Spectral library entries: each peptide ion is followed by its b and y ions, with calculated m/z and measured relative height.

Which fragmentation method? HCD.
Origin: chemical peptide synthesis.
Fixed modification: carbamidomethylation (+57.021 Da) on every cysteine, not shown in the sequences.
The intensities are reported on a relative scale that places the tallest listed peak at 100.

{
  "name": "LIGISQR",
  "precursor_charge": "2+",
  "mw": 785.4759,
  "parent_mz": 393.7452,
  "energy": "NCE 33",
  "mz": [175.119, 227.175, 284.197, 303.178, 390.210, 503.294, 560.315, 673.399],
  "intensity": [24, 5, 3, 2, 10, 4, 100, 15],
  "ion": ["y1", "b2", "b3", "y2", "y3", "y4", "y5", "y6"]
}

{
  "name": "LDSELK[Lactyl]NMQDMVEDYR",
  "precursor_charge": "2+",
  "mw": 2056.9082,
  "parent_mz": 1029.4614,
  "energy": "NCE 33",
  "mz": [175.119, 229.118, 316.150, 338.182, 445.193, 582.252, 812.361, 1055.446, 1300.530, 1500.646],
  "intensity": [100, 61, 26, 92, 13, 16, 24, 18, 53, 23],
  "ion": ["y1", "b2", "b3", "y2", "b4", "y4", "y6", "y8", "y10", "y11"]
}

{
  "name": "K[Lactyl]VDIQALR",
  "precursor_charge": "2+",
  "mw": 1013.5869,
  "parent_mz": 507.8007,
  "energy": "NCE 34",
  "mz": [175.119, 288.203, 300.192, 358.208, 359.240, 415.219, 487.299, 600.383, 656.361, 715.410, 814.478],
  "intensity": [21, 4, 7, 1, 6, 12, 12, 20, 1, 100, 27],
  "ion": ["y1", "y2", "b2", "y6^2", "y3", "b3", "y4", "y5", "b5", "y6", "y7"]
}

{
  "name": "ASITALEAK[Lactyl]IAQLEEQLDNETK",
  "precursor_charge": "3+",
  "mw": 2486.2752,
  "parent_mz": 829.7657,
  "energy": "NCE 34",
  "mz": [147.113, 159.076, 248.160, 272.160, 373.208, 377.203, 444.245, 479.266, 491.246, 557.329, 606.273, 686.372, 719.357, 756.419, 757.409, 847.416, 941.512, 957.525, 976.458, 1070.609, 1105.501, 1218.585, 1346.643, 1417.681, 1530.765],
  "intensity": [21, 13, 49, 50, 35, 12, 21, 7, 66, 17, 85, 38, 67, 6, 24, 39, 3, 25, 73, 12, 100, 72, 30, 54, 20],
  "ion": ["y1", "b2", "y2", "b3", "b4", "y3", "b5", "b9^2", "y4", "b6", "y5", "b7", "y6", "b14^2", "b8", "y7", "b17^2", "b9", "y8", "b10", "y9", "y10", "y11", "y12", "y13"]
}

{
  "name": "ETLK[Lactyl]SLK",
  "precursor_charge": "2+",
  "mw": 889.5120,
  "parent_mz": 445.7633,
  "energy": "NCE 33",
  "mz": [147.113, 231.098, 260.197, 274.176, 330.718, 347.229, 381.242, 547.345, 660.429, 761.477],
  "intensity": [55, 5, 23, 3, 13, 95, 1, 100, 53, 10],
  "ion": ["y1", "b2", "y2", "y4^2", "y5^2", "y3", "y6^2", "y4", "y5", "y6"]
}

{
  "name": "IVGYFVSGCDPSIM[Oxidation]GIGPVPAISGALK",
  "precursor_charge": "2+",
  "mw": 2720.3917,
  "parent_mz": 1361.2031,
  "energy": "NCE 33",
  "mz": [147.113, 213.160, 270.181, 388.255, 433.245, 475.287, 580.313, 588.372, 679.381, 756.461, 952.583, 1009.604, 1179.710, 1623.914],
  "intensity": [9, 10, 14, 15, 9, 38, 8, 12, 8, 100, 19, 56, 14, 7],
  "ion": ["y1", "b2", "b3", "y4", "b4", "y5", "b5", "y6", "b6", "y8", "y10", "y11", "y13", "y17"]
}

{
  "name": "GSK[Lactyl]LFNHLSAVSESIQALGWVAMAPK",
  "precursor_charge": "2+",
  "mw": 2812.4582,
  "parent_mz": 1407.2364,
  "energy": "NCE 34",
  "mz": [147.113, 244.166, 315.203, 345.177, 446.243, 517.280, 616.349, 856.431, 859.449, 969.515, 1056.547, 1099.566, 1127.584, 1226.653],
  "intensity": [27, 100, 30, 20, 22, 37, 24, 32, 23, 38, 18, 23, 27, 50],
  "ion": ["y1", "y2", "y3", "b3", "y4", "y5", "y6", "b7", "y8", "b8", "b9", "b20^2", "b10", "b11"]
}

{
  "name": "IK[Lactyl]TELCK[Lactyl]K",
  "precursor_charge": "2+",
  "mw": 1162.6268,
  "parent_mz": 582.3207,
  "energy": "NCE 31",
  "mz": [147.113, 314.207, 347.229, 415.255, 525.779, 544.298, 657.382, 1050.550],
  "intensity": [62, 100, 65, 30, 15, 14, 9, 2],
  "ion": ["y1", "b2", "y2", "b3", "y7^2", "b4", "b5", "y7"]
}